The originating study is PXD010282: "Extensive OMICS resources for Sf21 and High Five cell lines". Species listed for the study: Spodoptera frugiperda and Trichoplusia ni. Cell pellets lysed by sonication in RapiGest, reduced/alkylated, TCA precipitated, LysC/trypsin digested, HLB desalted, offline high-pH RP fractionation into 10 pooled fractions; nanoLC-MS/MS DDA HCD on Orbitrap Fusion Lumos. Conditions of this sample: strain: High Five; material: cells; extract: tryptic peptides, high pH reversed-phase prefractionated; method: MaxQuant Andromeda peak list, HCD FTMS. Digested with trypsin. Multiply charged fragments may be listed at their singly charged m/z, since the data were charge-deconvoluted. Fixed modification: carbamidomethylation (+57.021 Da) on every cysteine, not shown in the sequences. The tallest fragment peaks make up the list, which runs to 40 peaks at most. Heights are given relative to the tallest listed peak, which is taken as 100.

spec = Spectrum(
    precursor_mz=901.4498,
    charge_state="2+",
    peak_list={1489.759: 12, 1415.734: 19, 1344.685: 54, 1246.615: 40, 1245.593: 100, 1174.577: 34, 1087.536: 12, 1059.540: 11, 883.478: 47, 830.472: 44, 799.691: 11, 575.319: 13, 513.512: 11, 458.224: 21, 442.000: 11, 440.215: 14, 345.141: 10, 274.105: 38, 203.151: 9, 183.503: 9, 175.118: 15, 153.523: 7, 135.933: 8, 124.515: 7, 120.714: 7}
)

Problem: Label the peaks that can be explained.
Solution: 175.118 is y1 +R, 575.319 is y5, 830.472 is y8 +GVV, 1059.540 is y10 +ND, 1174.577 is y11 +D, 1245.593 is y12 +A, 1344.685 is y13 +V, 1415.734 is y14 +A, 274.105 is b3 +TGD, 458.224 is b5 +LA, 440.215 is b5-H2O

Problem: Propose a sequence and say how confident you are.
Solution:
#1 TGDLAVADNDGVVTIADR [firm]

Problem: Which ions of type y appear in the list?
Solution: y1, y5, y8, y10, y11, y12, y13 and y14.

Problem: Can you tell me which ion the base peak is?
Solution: m/z 1245.593: y12, the last 12 residues (ADNDGVVTIADR), charge 1+.

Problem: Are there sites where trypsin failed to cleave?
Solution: No site was missed.